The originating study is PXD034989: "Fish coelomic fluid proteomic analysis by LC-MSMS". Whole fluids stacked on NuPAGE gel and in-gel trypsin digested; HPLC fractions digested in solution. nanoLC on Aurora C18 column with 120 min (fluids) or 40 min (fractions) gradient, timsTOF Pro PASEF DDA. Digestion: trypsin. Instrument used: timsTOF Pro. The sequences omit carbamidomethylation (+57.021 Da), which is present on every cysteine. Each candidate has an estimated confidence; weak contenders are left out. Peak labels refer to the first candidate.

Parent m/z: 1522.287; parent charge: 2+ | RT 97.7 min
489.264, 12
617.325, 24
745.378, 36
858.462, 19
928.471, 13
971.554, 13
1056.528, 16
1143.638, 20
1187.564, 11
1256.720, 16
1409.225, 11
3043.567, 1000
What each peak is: 489.264: y4; 617.325: y5; 745.378: y6; 858.462: y7; 971.554: y8; 1143.638: y10; 1256.720: y11; 928.471: b8; 1056.528: b9; 1187.564: b10; 3043.567: prec
Best hit: DLQIQTTQQMQTTAAQITALLQQVQDK
Probability: 90%
Other candidates: nothing close
Modified residues: none
Intensity explained: 99%
Backbone bonds with an ion: 10 of 26
Order not shown by the fragments: D1-Q8, Q11-Q16, T18-A19, V24-K27